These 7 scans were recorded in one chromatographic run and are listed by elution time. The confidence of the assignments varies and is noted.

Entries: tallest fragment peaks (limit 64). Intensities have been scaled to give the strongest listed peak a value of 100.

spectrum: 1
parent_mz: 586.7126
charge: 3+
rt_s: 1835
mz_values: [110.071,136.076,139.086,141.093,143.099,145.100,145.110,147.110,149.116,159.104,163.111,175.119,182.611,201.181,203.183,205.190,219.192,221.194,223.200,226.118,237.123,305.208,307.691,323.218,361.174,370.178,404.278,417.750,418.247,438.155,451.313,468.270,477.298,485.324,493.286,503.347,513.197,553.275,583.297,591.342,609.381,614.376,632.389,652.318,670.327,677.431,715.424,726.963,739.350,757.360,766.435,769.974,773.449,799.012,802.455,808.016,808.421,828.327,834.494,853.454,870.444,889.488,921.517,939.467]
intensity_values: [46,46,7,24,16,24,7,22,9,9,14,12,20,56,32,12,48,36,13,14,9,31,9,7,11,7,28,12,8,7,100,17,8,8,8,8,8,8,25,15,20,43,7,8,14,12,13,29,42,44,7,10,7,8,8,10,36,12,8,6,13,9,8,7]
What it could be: {"(itraq8)-VVELEK(itraq8)K(itraq8) selected as M+1": "very likely"}
Assignments: y1 at 451.313 | b3-H2O at 614.376 | b1 at 404.278 | y6^2+ at 677.431 | b2 at 503.347 | b3 at 632.389

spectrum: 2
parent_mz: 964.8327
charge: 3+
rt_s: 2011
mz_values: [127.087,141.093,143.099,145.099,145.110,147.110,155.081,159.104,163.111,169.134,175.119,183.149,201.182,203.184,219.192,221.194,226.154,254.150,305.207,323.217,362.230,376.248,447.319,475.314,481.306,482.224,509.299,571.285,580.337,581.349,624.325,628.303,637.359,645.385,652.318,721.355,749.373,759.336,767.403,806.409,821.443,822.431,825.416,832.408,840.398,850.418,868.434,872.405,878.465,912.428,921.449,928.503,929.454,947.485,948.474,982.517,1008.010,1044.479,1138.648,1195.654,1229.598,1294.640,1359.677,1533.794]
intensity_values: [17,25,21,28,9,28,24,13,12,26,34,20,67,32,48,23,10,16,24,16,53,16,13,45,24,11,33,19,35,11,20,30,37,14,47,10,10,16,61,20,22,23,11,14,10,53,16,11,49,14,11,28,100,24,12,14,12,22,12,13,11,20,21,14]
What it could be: {"(itraq8)-GFAGP(ox)AGPP(ox)GVDGK(itraq8)DGIMGPP(ox)GER": "likely"}
Assignments: y9 at 929.454 | y12^2+ at 767.403 | b1 at 362.230 | b7 at 878.465 | b4 at 637.359 | b3 at 580.337 | y1 at 175.119 | b2 at 509.299 | y6 at 628.303 | a2 at 481.306 | b6 at 821.443 | y10 at 1044.479 | b12 at 1359.677 | y5 at 571.285 | y7 at 759.336 | y9-NH3 at 912.428 | b15^2+ at 982.517 | y12 at 1533.794 | y17^2+ at 1008.010 | int(PP(ox)GVD) at 482.224

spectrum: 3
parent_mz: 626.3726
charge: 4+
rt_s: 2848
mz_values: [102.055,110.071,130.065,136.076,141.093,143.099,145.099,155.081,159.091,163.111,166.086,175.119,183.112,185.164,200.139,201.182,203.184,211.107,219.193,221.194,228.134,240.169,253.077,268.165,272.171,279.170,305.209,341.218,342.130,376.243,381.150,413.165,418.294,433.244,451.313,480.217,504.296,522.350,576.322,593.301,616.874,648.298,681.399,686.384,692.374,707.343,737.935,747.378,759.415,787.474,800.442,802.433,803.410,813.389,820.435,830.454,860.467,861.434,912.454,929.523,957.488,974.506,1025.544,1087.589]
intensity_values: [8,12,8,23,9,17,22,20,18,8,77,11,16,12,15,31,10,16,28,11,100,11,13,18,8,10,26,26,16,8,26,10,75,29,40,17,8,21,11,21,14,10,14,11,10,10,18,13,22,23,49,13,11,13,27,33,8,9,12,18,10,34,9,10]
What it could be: {"(itraq8)-LPEDAVVIEK(itraq8)PNFGRPL": "near certain"}
Mass error: +5.8 ppm
Assignments: b1 at 418.294 | y7 at 800.442 | b5 at 830.454 | y11^2+ at 787.474 | b4 at 759.415 | b6 at 929.523 | y10^2+ at 737.935 | int(PED) at 342.130 | y8^2+ at 616.874 | y9^2+ at 681.399 | int(PEDA) at 413.165 | imm. E at 102.055

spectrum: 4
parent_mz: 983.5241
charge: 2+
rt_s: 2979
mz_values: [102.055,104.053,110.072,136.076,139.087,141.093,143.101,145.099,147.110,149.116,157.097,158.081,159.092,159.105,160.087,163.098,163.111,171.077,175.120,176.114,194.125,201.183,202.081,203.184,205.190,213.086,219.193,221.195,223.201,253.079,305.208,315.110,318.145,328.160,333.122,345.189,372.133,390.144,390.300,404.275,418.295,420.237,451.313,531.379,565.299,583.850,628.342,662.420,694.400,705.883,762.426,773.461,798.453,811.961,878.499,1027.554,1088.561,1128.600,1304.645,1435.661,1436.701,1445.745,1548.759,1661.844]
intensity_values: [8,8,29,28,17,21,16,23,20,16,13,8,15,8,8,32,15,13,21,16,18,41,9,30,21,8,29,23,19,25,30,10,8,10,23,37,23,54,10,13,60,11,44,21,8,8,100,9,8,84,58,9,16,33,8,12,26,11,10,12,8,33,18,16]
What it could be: {"(itraq8)-LLMTDGEELRGETVV": "toss-up"}
Assignments: b1 at 418.295 | b10-NH3 at 1445.745 | y10 at 1088.561 | b2 at 531.379 | y14 at 1548.759 | y13 at 1435.661 | a1 at 390.300 | y12 at 1304.645 | b3 at 662.420 | y7 at 773.461 | b5 at 878.499 | imm. M at 104.053 | imm. E at 102.055

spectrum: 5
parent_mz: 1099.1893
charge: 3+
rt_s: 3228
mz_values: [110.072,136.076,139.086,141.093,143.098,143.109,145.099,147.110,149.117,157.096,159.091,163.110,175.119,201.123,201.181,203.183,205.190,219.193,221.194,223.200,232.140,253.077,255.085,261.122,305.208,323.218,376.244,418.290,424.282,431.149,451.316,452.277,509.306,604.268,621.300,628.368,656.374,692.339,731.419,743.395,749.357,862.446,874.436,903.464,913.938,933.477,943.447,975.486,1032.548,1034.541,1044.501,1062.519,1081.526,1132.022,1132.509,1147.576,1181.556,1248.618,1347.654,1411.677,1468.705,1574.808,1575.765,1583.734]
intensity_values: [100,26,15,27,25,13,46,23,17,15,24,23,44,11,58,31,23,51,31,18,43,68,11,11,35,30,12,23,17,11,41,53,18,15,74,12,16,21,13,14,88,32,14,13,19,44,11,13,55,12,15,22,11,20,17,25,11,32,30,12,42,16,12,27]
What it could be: {"(itraq8)-FGFSMTSLGDLNHDGYTDVAIGAPYEGR selected as M+1": "likely", "(itraq8)-FGFSMTSLGDLN(deam)HDGYTDVAIGAPYEGR": "long shot"}
Deamidation and a 13C precursor both add about 1 Da.
Assignments under the best match: imm. H at 110.072 | y7 at 749.357 | y5 at 621.300 | y10 at 1032.548 | b1 at 452.277 | y1 at 175.119 | y9 at 933.477 | y2 at 232.140 | y14 at 1468.705 | y8 at 862.446 | y12 at 1248.618 | b10 at 1347.654 | y15 at 1583.734 | imm. Y at 136.076 | y11 at 1147.576 | b7 at 1062.519 | y6 at 692.339 | b18^2+ at 1132.022 | b14^2+ at 913.938 | b2 at 509.306 | a1 at 424.282 | b3 at 656.374 | b12 at 1574.808 | b7-H2O at 1044.501 | y5-NH3 at 604.268 | b5 at 874.436 | b4 at 743.395 | b6 at 975.486 | y13 at 1411.677 | a3 at 628.368 | b19^2+ at 1181.556 | int(PY) at 261.122 | int(SL) at 201.123

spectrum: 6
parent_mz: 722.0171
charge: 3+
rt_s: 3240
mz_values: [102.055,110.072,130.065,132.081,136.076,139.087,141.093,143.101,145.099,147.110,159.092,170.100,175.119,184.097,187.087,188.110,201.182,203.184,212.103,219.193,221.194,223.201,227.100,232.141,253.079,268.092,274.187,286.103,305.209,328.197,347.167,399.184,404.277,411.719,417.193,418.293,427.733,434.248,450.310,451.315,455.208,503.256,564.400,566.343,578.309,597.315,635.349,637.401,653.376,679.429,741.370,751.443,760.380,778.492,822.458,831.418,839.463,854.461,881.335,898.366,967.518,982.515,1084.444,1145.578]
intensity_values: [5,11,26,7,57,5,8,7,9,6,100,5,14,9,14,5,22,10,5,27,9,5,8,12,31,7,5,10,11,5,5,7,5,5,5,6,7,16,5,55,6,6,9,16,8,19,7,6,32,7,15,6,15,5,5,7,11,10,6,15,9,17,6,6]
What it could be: {"NPWGNEAEWLGAWSDK(itraq8)": "near certain"}
Mass error: -1.5 ppm
Assignments: imm. W at 159.092 | y1 at 451.315 | y3 at 653.376 | y2 at 566.343 | b8 at 898.366 | y4 at 839.463 | y6 at 967.518 | b4 at 455.208 | b9 at 1084.444 | b8-NH3 at 881.335 | imm. E at 102.055 | y4-NH3^2+ at 411.719 | b2 at 212.103

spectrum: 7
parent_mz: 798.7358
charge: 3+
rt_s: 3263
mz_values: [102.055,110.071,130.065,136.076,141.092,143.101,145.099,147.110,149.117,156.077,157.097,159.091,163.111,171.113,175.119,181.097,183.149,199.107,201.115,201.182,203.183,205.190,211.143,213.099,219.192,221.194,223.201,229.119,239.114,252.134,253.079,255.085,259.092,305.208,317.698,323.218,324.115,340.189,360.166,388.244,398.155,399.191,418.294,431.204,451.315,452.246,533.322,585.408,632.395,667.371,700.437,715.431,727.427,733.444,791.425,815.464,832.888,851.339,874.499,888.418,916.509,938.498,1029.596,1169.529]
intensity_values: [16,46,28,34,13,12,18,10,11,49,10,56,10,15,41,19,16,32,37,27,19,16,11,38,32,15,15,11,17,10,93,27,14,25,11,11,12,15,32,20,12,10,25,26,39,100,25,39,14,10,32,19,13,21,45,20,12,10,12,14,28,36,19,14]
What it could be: {"(itraq8)-M(ox)PLEFPTAEGLTDQLAFGH": "very likely"}
Mass error: -1.0 ppm
Assignments: b1 at 452.246 | y1 at 156.077 | imm. H at 110.071 | b4 at 791.425 | y2 at 213.099 | b5 at 938.498 | y3 at 360.166 | y4 at 431.204 | imm. E at 102.055 | int(PLE) at 340.189 | y8 at 888.418 | b4-CH4SO at 727.427 | b5-CH4SO at 874.499

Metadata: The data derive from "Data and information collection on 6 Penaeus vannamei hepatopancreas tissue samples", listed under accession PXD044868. Source organism: Penaeus vannamei. Sample conditions: material: hepatopancreas; treatment: white spot syndrome virus infection; time: 12 h post infection. Protease used: trypsin. Instrument for these spectra: Q Exactive HF.